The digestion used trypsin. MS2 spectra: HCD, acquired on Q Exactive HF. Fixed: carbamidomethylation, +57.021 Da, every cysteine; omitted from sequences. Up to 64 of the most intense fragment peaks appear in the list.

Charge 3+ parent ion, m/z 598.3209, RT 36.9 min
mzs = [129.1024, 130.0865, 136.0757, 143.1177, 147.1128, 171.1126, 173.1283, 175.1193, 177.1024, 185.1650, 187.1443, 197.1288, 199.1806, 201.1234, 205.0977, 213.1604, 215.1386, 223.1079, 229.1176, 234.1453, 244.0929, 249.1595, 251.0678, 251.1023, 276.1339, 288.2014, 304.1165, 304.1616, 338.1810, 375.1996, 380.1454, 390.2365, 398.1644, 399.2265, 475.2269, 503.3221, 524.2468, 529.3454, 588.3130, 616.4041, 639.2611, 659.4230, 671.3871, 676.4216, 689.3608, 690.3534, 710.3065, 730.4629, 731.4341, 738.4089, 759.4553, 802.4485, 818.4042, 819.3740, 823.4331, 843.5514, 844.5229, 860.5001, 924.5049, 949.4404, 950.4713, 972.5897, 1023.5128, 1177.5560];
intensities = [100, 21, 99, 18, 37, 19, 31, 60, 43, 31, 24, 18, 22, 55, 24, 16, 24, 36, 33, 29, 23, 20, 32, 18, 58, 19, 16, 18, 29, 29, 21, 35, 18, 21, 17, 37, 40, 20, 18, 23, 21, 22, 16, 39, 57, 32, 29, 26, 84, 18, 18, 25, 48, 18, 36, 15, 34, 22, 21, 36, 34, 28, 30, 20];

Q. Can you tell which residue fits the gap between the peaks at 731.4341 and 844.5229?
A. The distance between the peaks is 113.0888, which fits the residue mass of leucine or isoleucine (L/I), 113.0841.

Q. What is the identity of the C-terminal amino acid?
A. Lysine, i.e. K.

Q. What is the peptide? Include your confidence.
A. KVFAQDEMIDIIGVSK [firm, 99%]

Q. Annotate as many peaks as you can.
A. {"y1-H2O": 129.1024, "y1-NH3": 130.0865, "y1": 147.1128, "y2": 234.1453, "y4": 390.2365, "internal-DIIG": 399.2265, "b8(2+)": 475.2269, "y5": 503.3221, "y6": 616.4041, "b6": 689.3608, "y7": 731.4341, "b7": 818.4042, "y8": 844.5229, "b8": 949.4404, "b10": 1177.5560}

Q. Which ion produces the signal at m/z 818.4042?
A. The m/z 818.4042 peak is b7, meaning the first 7 residues (KVFAQDE), charge 1+.

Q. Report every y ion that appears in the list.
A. y1, y2, y4, y5, y6, y7 and y8.

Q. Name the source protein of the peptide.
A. 60S ribosomal protein L3 (pdam_00011824, A0A3M6TAM5, Pocillopora damicornis), residues 222 to 237.